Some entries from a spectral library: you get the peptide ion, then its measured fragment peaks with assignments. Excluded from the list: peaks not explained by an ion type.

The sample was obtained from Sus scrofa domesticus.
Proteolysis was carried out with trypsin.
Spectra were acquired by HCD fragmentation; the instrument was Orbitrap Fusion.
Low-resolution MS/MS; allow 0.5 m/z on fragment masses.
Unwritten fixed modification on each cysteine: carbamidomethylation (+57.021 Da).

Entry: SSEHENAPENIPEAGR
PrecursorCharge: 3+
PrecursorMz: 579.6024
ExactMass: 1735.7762
masses: [265.1, 303.1, 432.2, 433.2, 441.1, 511.3, 529.3, 530.2, 548.4, 552.2, 570.2, 684.3, 685.2, 727.3, 755.3, 885.5, 981.5, 1095.5, 1096.5]
heights: [1626, 1614, 873, 314, 389, 508, 10000, 2595, 302, 257, 552, 1061, 367, 402, 3914, 265, 956, 1295, 734]
assignment: ["y5 2+", "y3", "y4", "y4 M+1", "b4", "y5-H2O", "y5", "y5 M+1", "b10 2+", "b5-H2O", "b5", "b6", "b6 M+1", "a7", "b7", "y8", "b9", "b10", "b10 M+1"]
Probability correct: 99%

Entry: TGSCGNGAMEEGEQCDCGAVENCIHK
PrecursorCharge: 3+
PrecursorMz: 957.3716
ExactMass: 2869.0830
masses: [129.1, 159.1, 218.1, 228.1, 266.2, 284.2, 406.1, 514.3, 557.4, 577.1, 671.3, 672.3, 688.2, 732.1, 782.4, 800.4, 801.6, 818.3, 836.4, 899.5, 900.4, 953.4, 1027.6, 1028.4, 1170.6, 1187.5, 1302.5, 1462.5]
heights: [2139, 5123, 1487, 2281, 3220, 9048, 1492, 2100, 4477, 2337, 9166, 3798, 2525, 2425, 1583, 10000, 2334, 1874, 1617, 6663, 1560, 1464, 4092, 1492, 1598, 4506, 2224, 2212]
assignment: ["y1-H2O", "b2", "a3", "b3-H2O", "y2-H2O", "y2", "b4", "y9 2+", "y4", "b6", "y5", "y5 M+1", "b8-NH3", "y12 2+", "y6-H2O", "y6", "y6 M+1", "b9-H2O", "b9", "y7", "y7 M+1", "y16 2+", "y9", "y9 M+1", "y10-NH3", "y10", "y11", "y12"]
Probability correct: 99%

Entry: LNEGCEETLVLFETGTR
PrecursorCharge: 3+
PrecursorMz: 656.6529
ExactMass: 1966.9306
masses: [120.2, 175.2, 333.3, 414.4, 434.3, 435.4, 563.5, 564.4, 710.5, 711.5, 823.7, 824.7, 922.7, 923.8, 933.7]
heights: [1449, 1431, 1115, 1169, 5688, 1182, 5811, 1300, 10000, 3850, 8008, 3418, 3086, 1669, 1041]
assignment: ["imm(F)", "y1", "y3", "b4", "y4", "y4 M+1", "y5", "y5 M+1", "y6", "y6 M+1", "y7", "y7 M+1", "y8", "y8 M+1", "b8"]
Probability correct: 99%